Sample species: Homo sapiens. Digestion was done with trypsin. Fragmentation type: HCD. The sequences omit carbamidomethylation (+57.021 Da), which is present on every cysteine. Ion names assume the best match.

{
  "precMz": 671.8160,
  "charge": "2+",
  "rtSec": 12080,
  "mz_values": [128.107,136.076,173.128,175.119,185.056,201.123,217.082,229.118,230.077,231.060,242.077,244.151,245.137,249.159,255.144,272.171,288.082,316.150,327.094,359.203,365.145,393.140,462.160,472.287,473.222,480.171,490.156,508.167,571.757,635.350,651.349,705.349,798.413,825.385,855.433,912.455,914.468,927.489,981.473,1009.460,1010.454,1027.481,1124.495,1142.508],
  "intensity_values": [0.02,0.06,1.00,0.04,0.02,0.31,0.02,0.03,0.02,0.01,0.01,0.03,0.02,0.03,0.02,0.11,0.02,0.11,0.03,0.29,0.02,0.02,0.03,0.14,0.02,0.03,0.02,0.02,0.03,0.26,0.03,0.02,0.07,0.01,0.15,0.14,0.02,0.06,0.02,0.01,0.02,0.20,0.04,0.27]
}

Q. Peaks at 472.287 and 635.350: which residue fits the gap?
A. The observed gap, 163.063, agrees with the residue mass of tyrosine (Y), 163.063.

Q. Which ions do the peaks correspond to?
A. 175.119 y(1)+ +R; 272.171 y(2)+ +P; 359.203 y(3)+ +S; 472.287 y(4)+ +I; 635.350 y(5)+ +Y; 798.413 y(6)+ +Y; 855.433 y(7)+ +G; 912.455 y(8)+ +G; 1027.481 y(9)+ +N(deam); 1142.508 y(10)+ +D; 571.757 y(10)++; 201.123 b(2)+ +SL; 316.150 b(3)+ +D; 255.144 y(2)-NH3+; 1010.454 y(9)-NH3+; 1124.495 y(10)-H2O+; 173.128 a(2)+; 229.118 int LD; 230.077 int N(deam)GG; 231.060 int DN(deam); 288.082 int DN(deam)G; 393.140 int N(deam)GGY; 136.076 immonium Y

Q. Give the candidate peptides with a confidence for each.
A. SLDN(deam)GGYYISPR
Confidence: near certain

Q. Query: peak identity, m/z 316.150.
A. Identity of m/z 316.150: b(3)+ - the first 3 residues (SLD), charge 1+.